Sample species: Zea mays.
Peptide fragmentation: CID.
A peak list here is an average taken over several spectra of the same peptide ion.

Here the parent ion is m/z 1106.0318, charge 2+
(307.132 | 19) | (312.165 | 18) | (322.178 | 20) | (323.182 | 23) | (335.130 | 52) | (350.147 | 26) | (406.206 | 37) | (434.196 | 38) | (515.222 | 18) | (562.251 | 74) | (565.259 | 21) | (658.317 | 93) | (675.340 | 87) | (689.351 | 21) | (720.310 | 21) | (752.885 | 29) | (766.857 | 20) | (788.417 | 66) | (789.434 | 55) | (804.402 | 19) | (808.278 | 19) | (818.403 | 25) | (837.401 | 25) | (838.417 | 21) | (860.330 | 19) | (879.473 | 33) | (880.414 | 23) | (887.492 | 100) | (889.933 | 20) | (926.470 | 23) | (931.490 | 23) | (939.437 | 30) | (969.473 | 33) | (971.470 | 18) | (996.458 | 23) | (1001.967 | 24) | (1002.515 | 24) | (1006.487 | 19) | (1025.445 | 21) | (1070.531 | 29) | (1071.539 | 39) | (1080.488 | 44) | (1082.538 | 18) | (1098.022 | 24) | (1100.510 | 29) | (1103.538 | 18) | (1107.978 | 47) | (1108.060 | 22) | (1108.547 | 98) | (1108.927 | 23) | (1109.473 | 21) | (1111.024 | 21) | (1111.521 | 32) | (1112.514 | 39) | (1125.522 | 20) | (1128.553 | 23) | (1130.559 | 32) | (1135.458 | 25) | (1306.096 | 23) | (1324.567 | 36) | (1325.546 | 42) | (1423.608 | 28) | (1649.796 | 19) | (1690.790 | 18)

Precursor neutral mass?
By the relation M = (m/z − 1.00728) × 2, M is 2210.049 Da.

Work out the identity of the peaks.
* 322.178 = y2 +FR
* 837.401 = y7
* 1080.488 = y9 +NE
* 1324.567 = y11 +DE
* 1423.608 = y12 +V
* 1649.796 = y14 +IL
* 335.130 = b3 +GYN
* 434.196 = b4 +V
* 562.251 = b5 +Q
* 675.340 = b6 +I
* 788.417 = b7 +L
* 887.492 = b8 +V
* 1002.515 = b9 +D
* 880.414 = y15-18^2
* 658.317 = b6-17
* 307.132 = a3
* 406.206 = a4
* 838.417 = y7 isotope

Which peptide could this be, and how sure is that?
1. GYNVQILVDENEGEESIFR (prob. 99%)

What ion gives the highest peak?
m/z 887.492 is due to b8, that is, the first 8 residues (GYNVQILV), charge 1+.